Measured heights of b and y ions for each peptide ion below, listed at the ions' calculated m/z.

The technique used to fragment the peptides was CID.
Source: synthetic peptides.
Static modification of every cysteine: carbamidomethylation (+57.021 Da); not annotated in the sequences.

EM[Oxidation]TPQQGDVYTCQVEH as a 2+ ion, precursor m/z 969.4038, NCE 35
moz=277.0853, i=1, assignment=b(2)
moz=285.1194, i=1, assignment=y(2)
moz=378.1329, i=2, assignment=b(3)
moz=384.1878, i=5, assignment=y(3)
moz=475.1857, i=1, assignment=b(4)
moz=512.2463, i=4, assignment=y(4)
moz=518.2318, i=1, assignment=y(8)^2
moz=575.7453, i=1, assignment=y(9)^2
moz=603.2443, i=1, assignment=b(5)
moz=604.2560, i=1, assignment=y(10)^2
moz=668.2853, i=1, assignment=y(11)^2
moz=672.2770, i=21, assignment=y(5)
moz=731.3029, i=2, assignment=b(6)
moz=732.3146, i=1, assignment=y(12)^2
moz=773.3246, i=49, assignment=y(6)
moz=780.8410, i=100, assignment=y(13)^2
moz=788.3243, i=40, assignment=b(7)
moz=831.3649, i=44, assignment=y(14)^2
moz=903.3513, i=8, assignment=b(8)
moz=904.8826, i=4, assignment=y(15)^2
moz=936.3880, i=66, assignment=y(7)
moz=1002.4197, i=6, assignment=b(9)
moz=1035.4564, i=23, assignment=y(8)
moz=1150.4834, i=11, assignment=y(9)
moz=1165.4830, i=7, assignment=b(10)
moz=1207.5048, i=41, assignment=y(10)
moz=1266.5306, i=4, assignment=b(11)
moz=1335.5634, i=10, assignment=y(11)
moz=1426.5614, i=2, assignment=b(12)
moz=1463.6219, i=2, assignment=y(12)
moz=1554.6199, i=1, assignment=b(13)
moz=1560.6747, i=17, assignment=y(13)
moz=1653.6884, i=2, assignment=b(14)
moz=1661.7224, i=3, assignment=y(14)
moz=1782.7310, i=4, assignment=b(15)

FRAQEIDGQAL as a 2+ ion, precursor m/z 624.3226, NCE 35
moz=203.1390, i=7, assignment=y(2)
moz=304.1768, i=4, assignment=b(2)
moz=316.6612, i=1, assignment=b(5)^2
moz=331.1976, i=1, assignment=y(3)
moz=373.2032, i=1, assignment=b(6)^2
moz=375.2139, i=2, assignment=b(3)
moz=388.2191, i=4, assignment=y(4)
moz=430.7167, i=1, assignment=b(7)^2
moz=459.2274, i=2, assignment=b(8)^2
moz=503.2460, i=28, assignment=y(5)
moz=503.2725, i=28, assignment=b(4)
moz=523.2567, i=28, assignment=b(9)^2
moz=558.7753, i=100, assignment=b(10)^2
moz=616.3301, i=1, assignment=y(6)
moz=632.3151, i=12, assignment=b(5)
moz=745.3727, i=43, assignment=y(7)
moz=745.3992, i=43, assignment=b(6)
moz=860.4261, i=19, assignment=b(7)
moz=873.4312, i=1, assignment=y(8)
moz=917.4476, i=5, assignment=b(8)
moz=944.4683, i=5, assignment=y(9)
moz=1045.5061, i=30, assignment=b(9)
moz=1100.5695, i=1, assignment=y(10)
moz=1116.5432, i=4, assignment=b(10)

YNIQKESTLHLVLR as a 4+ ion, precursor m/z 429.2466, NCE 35
moz=144.6051, i=1, assignment=y(2)^2
moz=175.1190, i=2, assignment=y(1)
moz=194.1394, i=1, assignment=y(3)^2
moz=213.1430, i=1, assignment=y(5)^3
moz=250.6814, i=3, assignment=y(4)^2
moz=278.1135, i=15, assignment=b(2)
moz=284.5202, i=2, assignment=y(7)^3
moz=288.2030, i=4, assignment=y(2)
moz=313.5309, i=2, assignment=y(8)^3
moz=319.2108, i=9, assignment=y(5)^2
moz=324.1792, i=1, assignment=b(5)^2
moz=356.5451, i=1, assignment=y(9)^3
moz=375.7529, i=5, assignment=y(6)^2
moz=387.2714, i=9, assignment=y(3)
moz=388.7005, i=3, assignment=b(6)^2
moz=391.1976, i=4, assignment=b(3)
moz=399.2434, i=16, assignment=y(10)^3
moz=405.5436, i=6, assignment=b(10)^3
moz=441.9296, i=5, assignment=y(11)^3
moz=443.2383, i=2, assignment=b(11)^3
moz=469.7927, i=25, assignment=y(8)^2
moz=476.2611, i=1, assignment=b(12)^3
moz=479.6243, i=100, assignment=y(12)^3
moz=500.3555, i=10, assignment=y(4)
moz=513.9558, i=2, assignment=b(13)^3
moz=517.6386, i=79, assignment=y(13)^3
moz=519.2562, i=3, assignment=b(4)
moz=534.3140, i=13, assignment=y(9)^2
moz=539.2824, i=1, assignment=b(9)^2
moz=598.3615, i=7, assignment=y(10)^2
moz=607.8118, i=2, assignment=b(10)^2
moz=637.4144, i=2, assignment=y(5)
moz=647.3511, i=1, assignment=b(5)
moz=662.3908, i=2, assignment=y(11)^2
moz=664.3539, i=1, assignment=b(11)^2
moz=718.9328, i=1, assignment=y(12)^2
moz=750.4985, i=1, assignment=y(6)
moz=770.4301, i=1, assignment=b(13)^2
moz=775.9543, i=1, assignment=y(13)^2
moz=776.3937, i=1, assignment=b(6)
moz=851.5461, i=1, assignment=y(7)
moz=863.4258, i=1, assignment=b(7)
moz=938.5782, i=1, assignment=y(8)
moz=1067.6207, i=1, assignment=y(9)
moz=1077.5575, i=1, assignment=b(9)

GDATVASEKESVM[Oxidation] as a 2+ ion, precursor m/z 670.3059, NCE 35
moz=244.0928, i=1, assignment=b(3)
moz=265.1216, i=8, assignment=y(2)
moz=345.1405, i=5, assignment=b(4)
moz=352.1537, i=4, assignment=y(3)
moz=413.1866, i=1, assignment=y(7)^2
moz=430.2114, i=1, assignment=b(9)^2
moz=444.2089, i=15, assignment=b(5)
moz=448.7051, i=1, assignment=y(8)^2
moz=481.1963, i=3, assignment=y(4)
moz=498.2393, i=6, assignment=y(9)^2
moz=515.2460, i=12, assignment=b(6)
moz=538.2487, i=2, assignment=b(11)^2
moz=548.7632, i=4, assignment=y(10)^2
moz=584.2817, i=10, assignment=y(11)^2
moz=587.7830, i=3, assignment=b(12)^2
moz=602.2780, i=6, assignment=b(7)
moz=609.2913, i=23, assignment=y(5)
moz=731.3206, i=10, assignment=b(8)
moz=738.3339, i=22, assignment=y(6)
moz=825.3658, i=60, assignment=y(7)
moz=859.4156, i=5, assignment=b(9)
moz=896.4030, i=100, assignment=y(8)
moz=988.4582, i=13, assignment=b(10)
moz=995.4714, i=18, assignment=y(9)
moz=1075.4902, i=21, assignment=b(11)
moz=1096.5190, i=2, assignment=y(10)
moz=1167.5562, i=1, assignment=y(11)
moz=1174.5586, i=59, assignment=b(12)

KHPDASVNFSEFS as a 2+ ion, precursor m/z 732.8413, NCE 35
moz=253.1183, i=5, assignment=y(2)
moz=266.1612, i=4, assignment=b(2)
moz=382.1609, i=1, assignment=y(3)
moz=425.2143, i=1, assignment=b(8)^2
moz=469.1929, i=2, assignment=y(4)
moz=478.2408, i=4, assignment=b(4)
moz=498.7485, i=2, assignment=b(9)^2
moz=542.2645, i=3, assignment=b(10)^2
moz=549.2780, i=5, assignment=b(5)
moz=606.7858, i=34, assignment=b(11)^2
moz=616.2613, i=3, assignment=y(5)
moz=636.3100, i=3, assignment=b(6)
moz=668.7938, i=1, assignment=y(12)^2
moz=680.3200, i=100, assignment=b(12)^2
moz=735.3784, i=1, assignment=b(7)
moz=829.3727, i=2, assignment=y(7)
moz=849.4213, i=6, assignment=b(8)
moz=916.4047, i=2, assignment=y(8)
moz=987.4418, i=2, assignment=y(9)
moz=996.4897, i=14, assignment=b(9)
moz=1083.5217, i=7, assignment=b(10)
moz=1102.4688, i=1, assignment=y(10)
moz=1199.5215, i=17, assignment=y(11)
moz=1212.5643, i=18, assignment=b(11)
moz=1336.5804, i=2, assignment=y(12)
moz=1359.6328, i=1, assignment=b(12)

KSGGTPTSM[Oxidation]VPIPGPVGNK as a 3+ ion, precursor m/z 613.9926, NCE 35
moz=209.1264, i=1, assignment=y(4)^2
moz=216.1161, i=1, assignment=b(5)^2
moz=216.1343, i=1, assignment=b(2)
moz=257.6528, i=1, assignment=y(5)^2
moz=261.1557, i=1, assignment=y(2)
moz=264.6425, i=1, assignment=b(6)^2
moz=273.1557, i=1, assignment=b(3)
moz=286.1635, i=1, assignment=y(6)^2
moz=315.1663, i=1, assignment=b(7)^2
moz=318.1772, i=3, assignment=y(3)
moz=330.1772, i=2, assignment=b(4)
moz=334.6899, i=26, assignment=y(7)^2
moz=391.2320, i=2, assignment=y(8)^2
moz=417.2456, i=1, assignment=y(4)
moz=431.2249, i=12, assignment=b(5)
moz=432.2000, i=11, assignment=b(9)^2
moz=439.7584, i=43, assignment=y(9)^2
moz=481.7342, i=52, assignment=b(10)^2
moz=489.2926, i=7, assignment=y(10)^2
moz=514.2984, i=5, assignment=y(5)
moz=528.2776, i=3, assignment=b(6)
moz=530.2606, i=10, assignment=b(11)^2
moz=562.8102, i=2, assignment=y(11)^2
moz=571.3198, i=6, assignment=y(6)
moz=586.8026, i=88, assignment=b(12)^2
moz=629.3253, i=2, assignment=b(7)
moz=635.3290, i=2, assignment=b(13)^2
moz=656.8501, i=1, assignment=y(13)^2
moz=663.8397, i=1, assignment=b(14)^2
moz=668.3726, i=100, assignment=y(7)
moz=705.3765, i=4, assignment=y(14)^2
moz=712.3661, i=2, assignment=b(15)^2
moz=716.3574, i=1, assignment=b(8)
moz=755.9003, i=1, assignment=y(15)^2
moz=761.9003, i=8, assignment=b(16)^2
moz=781.4567, i=3, assignment=y(8)
moz=784.4111, i=1, assignment=y(16)^2
moz=790.4111, i=3, assignment=b(17)^2
moz=812.9218, i=3, assignment=y(17)^2
moz=847.4326, i=5, assignment=b(18)^2
moz=856.4378, i=3, assignment=y(18)^2
moz=863.3928, i=12, assignment=b(9)
moz=878.5094, i=82, assignment=y(9)
moz=962.4612, i=36, assignment=b(10)
moz=977.5778, i=3, assignment=y(10)
moz=1172.5980, i=10, assignment=b(12)
moz=1211.6453, i=1, assignment=y(12)
moz=1312.6930, i=1, assignment=y(13)

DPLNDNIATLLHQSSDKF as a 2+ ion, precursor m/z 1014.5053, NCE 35
moz=294.1812, i=1, assignment=y(2)
moz=326.1711, i=1, assignment=b(3)
moz=409.2082, i=1, assignment=y(3)
moz=440.2140, i=2, assignment=b(4)
moz=496.2402, i=1, assignment=y(4)
moz=555.2409, i=3, assignment=b(5)
moz=583.2722, i=4, assignment=y(5)
moz=588.3064, i=1, assignment=y(10)^2
moz=659.3435, i=1, assignment=b(12)^2
moz=669.2839, i=2, assignment=b(6)
moz=680.3670, i=1, assignment=y(12)^2
moz=711.3308, i=4, assignment=y(6)
moz=723.3728, i=1, assignment=b(13)^2
moz=737.3884, i=3, assignment=y(13)^2
moz=782.3679, i=6, assignment=b(7)
moz=794.9019, i=2, assignment=y(14)^2
moz=810.4048, i=2, assignment=b(15)^2
moz=848.3897, i=17, assignment=y(7)
moz=851.9234, i=14, assignment=y(15)^2
moz=853.4050, i=7, assignment=b(8)
moz=867.9183, i=3, assignment=b(16)^2
moz=908.4654, i=6, assignment=y(16)^2
moz=931.9658, i=15, assignment=b(17)^2
moz=954.4527, i=4, assignment=b(9)
moz=956.9918, i=100, assignment=y(17)^2
moz=961.4738, i=15, assignment=y(8)

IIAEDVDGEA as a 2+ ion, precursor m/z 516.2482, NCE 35
moz=219.0975, i=3, assignment=y(2)
moz=227.1754, i=6, assignment=b(2)
moz=276.1190, i=6, assignment=y(3)
moz=298.2125, i=4, assignment=b(3)
moz=391.1460, i=25, assignment=y(4)
moz=427.2551, i=100, assignment=b(4)
moz=490.2144, i=6, assignment=y(5)
moz=542.2820, i=7, assignment=b(5)
moz=605.2413, i=8, assignment=y(6)
moz=641.3505, i=37, assignment=b(6)
moz=734.2839, i=5, assignment=y(7)
moz=756.3774, i=14, assignment=b(7)
moz=805.3210, i=7, assignment=y(8)
moz=813.3989, i=9, assignment=b(8)
moz=918.4051, i=2, assignment=y(9)
moz=942.4415, i=38, assignment=b(9)

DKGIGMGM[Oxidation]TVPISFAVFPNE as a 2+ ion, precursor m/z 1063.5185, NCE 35
moz=301.1506, i=1, assignment=b(3)
moz=359.1561, i=24, assignment=y(3)
moz=414.2347, i=1, assignment=b(4)
moz=471.2562, i=1, assignment=b(5)
moz=503.7384, i=1, assignment=b(10)^2
moz=506.2245, i=30, assignment=y(4)
moz=552.2648, i=2, assignment=b(11)^2
moz=602.2966, i=1, assignment=b(6)
moz=605.2930, i=3, assignment=y(5)
moz=652.3229, i=1, assignment=b(13)^2
moz=659.3181, i=1, assignment=b(7)
moz=676.3301, i=5, assignment=y(6)
moz=725.8571, i=1, assignment=b(14)^2
moz=761.3756, i=2, assignment=b(15)^2
moz=806.3535, i=5, assignment=b(8)
moz=823.3985, i=5, assignment=y(7)
moz=884.4440, i=4, assignment=b(17)^2
moz=907.4012, i=8, assignment=b(9)
moz=910.4305, i=8, assignment=y(8)
moz=932.9705, i=9, assignment=b(18)^2
moz=989.9919, i=25, assignment=b(19)^2
moz=1006.0050, i=15, assignment=y(19)^2
moz=1006.4696, i=100, assignment=b(10)
moz=1023.5146, i=4, assignment=y(9)
moz=1103.5223, i=5, assignment=b(11)
moz=1120.5674, i=78, assignment=y(10)
moz=1216.6064, i=13, assignment=b(12)
moz=1219.6357, i=6, assignment=y(11)
moz=1303.6384, i=5, assignment=b(13)
moz=1320.6835, i=7, assignment=y(12)
moz=1450.7069, i=9, assignment=b(14)
moz=1467.7189, i=1, assignment=y(13)
moz=1521.7440, i=10, assignment=b(15)
moz=1524.7402, i=1, assignment=y(14)
moz=1620.8124, i=43, assignment=b(16)
moz=1655.7808, i=1, assignment=y(15)
moz=1712.8022, i=3, assignment=y(16)
moz=1767.8809, i=62, assignment=b(17)
moz=1825.8864, i=1, assignment=y(17)
moz=1864.9336, i=1, assignment=b(18)
moz=1882.9077, i=1, assignment=y(18)
moz=1978.9766, i=1, assignment=b(19)

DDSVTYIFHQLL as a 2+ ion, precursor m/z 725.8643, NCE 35
moz=231.0612, i=3, assignment=b(2)
moz=245.1860, i=3, assignment=y(2)
moz=318.0932, i=8, assignment=b(3)
moz=373.2445, i=5, assignment=y(3)
moz=385.7316, i=2, assignment=y(6)^2
moz=417.1616, i=13, assignment=b(4)
moz=467.2633, i=4, assignment=y(7)^2
moz=510.3035, i=39, assignment=y(4)
moz=518.2093, i=18, assignment=b(5)
moz=539.7457, i=3, assignment=b(9)^2
moz=567.3213, i=8, assignment=y(9)^2
moz=603.7749, i=31, assignment=b(10)^2
moz=610.8373, i=8, assignment=y(10)^2
moz=657.3719, i=72, assignment=y(5)
moz=660.3170, i=100, assignment=b(11)^2
moz=668.3508, i=3, assignment=y(11)^2
moz=681.2726, i=21, assignment=b(6)
moz=770.4559, i=63, assignment=y(6)
moz=794.3567, i=35, assignment=b(7)
moz=933.5193, i=48, assignment=y(7)
moz=941.4251, i=21, assignment=b(8)
moz=1034.5669, i=81, assignment=y(8)
moz=1078.4840, i=18, assignment=b(9)
moz=1133.6354, i=8, assignment=y(9)
moz=1206.5426, i=46, assignment=b(10)
moz=1220.6674, i=4, assignment=y(10)
moz=1319.6266, i=13, assignment=b(11)
moz=1335.6943, i=1, assignment=y(11)

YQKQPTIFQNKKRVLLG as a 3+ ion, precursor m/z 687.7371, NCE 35
moz=279.1921, i=1, assignment=y(5)^2
moz=292.1292, i=13, assignment=b(2)
moz=302.2074, i=1, assignment=y(3)
moz=323.1714, i=1, assignment=b(5)^2
moz=343.2396, i=3, assignment=y(6)^2
moz=401.2758, i=1, assignment=y(4)
moz=407.2871, i=1, assignment=y(7)^2
moz=420.2242, i=3, assignment=b(3)
moz=430.2372, i=1, assignment=b(7)^2
moz=464.3085, i=1, assignment=y(8)^2
moz=528.3378, i=5, assignment=y(9)^2
moz=548.2827, i=27, assignment=b(4)
moz=557.3770, i=12, assignment=y(5)
moz=567.8007, i=3, assignment=b(9)^2
moz=624.8222, i=17, assignment=b(10)^2
moz=645.3355, i=5, assignment=b(5)
moz=658.4141, i=15, assignment=y(11)^2
moz=746.3832, i=2, assignment=b(6)
moz=752.9172, i=2, assignment=b(12)^2
moz=757.4643, i=100, assignment=y(13)^2
moz=813.5669, i=29, assignment=y(7)
moz=821.4936, i=33, assignment=y(14)^2
moz=830.9677, i=3, assignment=b(13)^2
moz=859.4672, i=3, assignment=b(7)
moz=880.5020, i=1, assignment=b(14)^2
moz=885.5411, i=100, assignment=y(15)^2
moz=927.6098, i=21, assignment=y(8)
moz=937.0439, i=12, assignment=b(15)^2
moz=949.5704, i=2, assignment=y(16)^2
moz=993.5860, i=1, assignment=b(16)^2
moz=1006.5356, i=1, assignment=b(8)
moz=1055.6683, i=2, assignment=y(9)
moz=1134.5942, i=1, assignment=b(9)
moz=1202.7368, i=5, assignment=y(10)
moz=1248.6372, i=1, assignment=b(10)
moz=1315.8209, i=1, assignment=y(11)
moz=1513.9213, i=1, assignment=y(13)

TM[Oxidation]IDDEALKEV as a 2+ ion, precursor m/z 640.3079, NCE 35
moz=247.1288, i=5, assignment=y(2)
moz=249.0903, i=15, assignment=b(2)
moz=280.1761, i=1, assignment=y(5)^2
moz=362.1744, i=6, assignment=b(3)
moz=375.2238, i=27, assignment=y(3)
moz=402.2109, i=1, assignment=y(7)^2
moz=477.2014, i=6, assignment=b(4)
moz=488.3079, i=9, assignment=y(4)
moz=516.2664, i=2, assignment=y(9)^2
moz=517.2471, i=5, assignment=b(9)^2
moz=559.3450, i=9, assignment=y(5)
moz=581.7684, i=100, assignment=b(10)^2
moz=592.2283, i=6, assignment=b(5)
moz=688.3876, i=5, assignment=y(6)
moz=721.2709, i=4, assignment=b(6)
moz=792.3080, i=8, assignment=b(7)
moz=803.4146, i=7, assignment=y(7)
moz=905.3921, i=37, assignment=b(8)
moz=918.4415, i=18, assignment=y(8)
moz=1031.5255, i=31, assignment=y(9)
moz=1033.4871, i=18, assignment=b(9)
moz=1162.5297, i=4, assignment=b(10)
moz=1178.5609, i=1, assignment=y(10)

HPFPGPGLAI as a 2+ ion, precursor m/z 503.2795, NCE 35
moz=203.1390, i=14, assignment=y(2)
moz=235.1190, i=8, assignment=b(2)
moz=268.6344, i=1, assignment=b(5)^2
moz=316.2231, i=1, assignment=y(3)
moz=317.1608, i=1, assignment=b(6)^2
moz=345.6715, i=1, assignment=b(7)^2
moz=373.2445, i=1, assignment=y(4)
moz=382.1874, i=8, assignment=b(3)
moz=402.2136, i=30, assignment=b(8)^2
moz=437.7321, i=100, assignment=b(9)^2
moz=470.2973, i=3, assignment=y(5)
moz=479.2401, i=1, assignment=b(4)
moz=527.3188, i=1, assignment=y(6)
moz=536.2616, i=3, assignment=b(5)
moz=624.3715, i=10, assignment=y(7)
moz=633.3143, i=1, assignment=b(6)
moz=690.3358, i=4, assignment=b(7)
moz=771.4399, i=8, assignment=y(8)
moz=803.4199, i=38, assignment=b(8)
moz=868.4927, i=1, assignment=y(9)
moz=874.4570, i=25, assignment=b(9)

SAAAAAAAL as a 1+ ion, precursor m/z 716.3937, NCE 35
moz=203.1390, i=1, assignment=y(2)
moz=230.1135, i=1, assignment=b(3)
moz=274.1761, i=1, assignment=y(3)
moz=301.1506, i=1, assignment=b(4)
moz=345.2133, i=1, assignment=y(4)
moz=372.1878, i=4, assignment=b(5)
moz=416.2504, i=2, assignment=y(5)
moz=443.2249, i=14, assignment=b(6)
moz=487.2875, i=2, assignment=y(6)
moz=514.2620, i=48, assignment=b(7)
moz=558.3246, i=2, assignment=y(7)
moz=585.2991, i=100, assignment=b(8)
moz=629.3617, i=1, assignment=y(8)